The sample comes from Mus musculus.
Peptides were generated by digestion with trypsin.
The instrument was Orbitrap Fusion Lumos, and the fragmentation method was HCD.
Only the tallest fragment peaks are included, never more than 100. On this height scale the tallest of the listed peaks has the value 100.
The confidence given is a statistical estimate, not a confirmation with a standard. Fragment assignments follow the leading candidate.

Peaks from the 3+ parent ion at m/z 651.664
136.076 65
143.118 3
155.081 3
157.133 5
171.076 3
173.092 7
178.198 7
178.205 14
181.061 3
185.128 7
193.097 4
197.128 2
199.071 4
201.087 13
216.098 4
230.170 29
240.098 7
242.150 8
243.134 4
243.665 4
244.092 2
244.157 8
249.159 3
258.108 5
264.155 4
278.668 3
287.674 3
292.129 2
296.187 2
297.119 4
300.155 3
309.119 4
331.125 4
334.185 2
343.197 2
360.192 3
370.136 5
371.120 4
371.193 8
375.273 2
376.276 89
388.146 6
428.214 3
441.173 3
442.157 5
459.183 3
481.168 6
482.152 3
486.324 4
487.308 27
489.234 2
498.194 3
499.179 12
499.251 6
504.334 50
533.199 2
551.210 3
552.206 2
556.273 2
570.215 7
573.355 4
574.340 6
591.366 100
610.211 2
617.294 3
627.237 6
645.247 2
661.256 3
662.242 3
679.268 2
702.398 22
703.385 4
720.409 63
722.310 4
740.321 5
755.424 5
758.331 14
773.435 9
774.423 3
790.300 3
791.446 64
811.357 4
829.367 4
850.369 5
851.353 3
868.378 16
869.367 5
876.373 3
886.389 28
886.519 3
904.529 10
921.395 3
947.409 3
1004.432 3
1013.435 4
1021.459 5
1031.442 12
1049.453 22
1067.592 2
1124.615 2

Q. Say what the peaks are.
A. y(1) +K[TMT6plex] at 376.28 | y(2) +Q at 504.33 | y(3) +S at 591.37 | y(3)²⁺ at 296.19 | y(4) +E at 720.41 | y(5) +A at 791.45 | y(6) +L at 904.53 | y(7) +Y at 1067.59 | y(8) +G at 1124.62 | b(3) +AGL at 242.15 | b(4) +E at 371.19 | b(5) +Q at 499.25 | b(6) +G at 556.27 | b(8) +SD at 758.33 | b(9) +A at 829.37 | b(10) +G at 886.39 | b(11) +Y at 1049.45 | y(2)-H2O at 486.32 | y(2)-NH3 at 487.31 | y(2)-NH3²⁺ at 244.16 | y(3)-H2O at 573.36 | y(3)-NH3 at 574.34 | y(3)-NH3²⁺ at 287.67 | y(4)-H2O at 702.40 | y(4)-NH3 at 703.39 | y(5)-H2O at 773.44 | y(5)-NH3 at 774.42 | y(6)-H2O at 886.52 | b(8)-H2O at 740.32 | b(9)-H2O at 811.36 | b(10)-H2O at 868.38 | b(10)-NH3 at 869.37 | b(11)-H2O at 1031.44 | a(4) at 343.20 | a(11) at 1021.46 | LA-CO internal at 157.13 | AE-CO internal at 173.09 | LA internal at 185.13 | AE internal at 201.09 | SQ internal at 216.10 | EQ-H2O internal at 240.10 | LE internal at 243.13 | DAG internal at 244.09 | EQ internal at 258.11 | AGY internal at 292.13 | GLE internal at 300.16 | GSDA internal at 331.13 | QGSD internal at 388.15 | GLEQ internal at 428.21 | imm Y at 136.08 | whole tag at 230.17

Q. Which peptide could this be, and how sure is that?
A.
1. AGLEQGSDAGYLAESQK[TMT6plex] (prob. 0.99)